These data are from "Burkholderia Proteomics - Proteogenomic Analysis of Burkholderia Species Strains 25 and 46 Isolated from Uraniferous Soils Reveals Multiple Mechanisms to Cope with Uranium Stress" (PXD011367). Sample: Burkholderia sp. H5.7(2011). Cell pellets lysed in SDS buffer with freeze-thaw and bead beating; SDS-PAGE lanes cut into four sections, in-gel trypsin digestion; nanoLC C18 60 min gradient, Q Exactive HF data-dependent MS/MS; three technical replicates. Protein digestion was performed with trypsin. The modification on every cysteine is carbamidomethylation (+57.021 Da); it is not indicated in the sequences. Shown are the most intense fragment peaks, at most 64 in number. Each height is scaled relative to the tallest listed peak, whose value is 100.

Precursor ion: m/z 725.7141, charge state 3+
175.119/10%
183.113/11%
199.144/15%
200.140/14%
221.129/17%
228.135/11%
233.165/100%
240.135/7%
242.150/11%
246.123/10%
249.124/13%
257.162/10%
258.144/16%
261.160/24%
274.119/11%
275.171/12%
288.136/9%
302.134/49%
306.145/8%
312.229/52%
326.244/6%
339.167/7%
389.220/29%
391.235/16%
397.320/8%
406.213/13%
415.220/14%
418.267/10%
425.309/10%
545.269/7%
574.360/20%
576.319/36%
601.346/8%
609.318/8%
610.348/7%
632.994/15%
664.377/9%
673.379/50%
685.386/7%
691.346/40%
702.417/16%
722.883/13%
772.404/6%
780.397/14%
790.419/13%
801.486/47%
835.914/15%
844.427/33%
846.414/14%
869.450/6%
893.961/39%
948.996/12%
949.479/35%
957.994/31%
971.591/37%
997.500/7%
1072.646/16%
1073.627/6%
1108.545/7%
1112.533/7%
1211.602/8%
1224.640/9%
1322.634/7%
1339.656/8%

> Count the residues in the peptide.
Its length is 19 residues.

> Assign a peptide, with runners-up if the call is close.
FIQVQDQVGRDVVN(+0.98)GLMQK (confident)

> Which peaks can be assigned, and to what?
ion	m/z
y2	275.171
y3	406.213
y5	576.319
y6	691.346
y7	790.419
y11 2+	609.318
y13 2+	722.883
y14 2+	780.397
y15 2+	844.427
y16 2+	893.961
y17 2+	957.994
b2	261.160
b3	389.220
y2-H2O	257.162
y2-NH3	258.144
y15-NH3 2+	835.914
y17-NH3 2+	949.479
a2	233.165
int. VV	199.144
int. QV-CO	200.140
int. QV	228.135
int. IQ	242.150

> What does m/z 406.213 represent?
m/z 406.213 corresponds to y3, i.e. the last 3 residues (MQK), charge 1+.

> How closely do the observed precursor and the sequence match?
The theoretical m/z is 725.7124, which gives an error of +2.3 ppm.

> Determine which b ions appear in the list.
b2 and b3.

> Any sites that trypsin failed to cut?
1 skipped, after R10.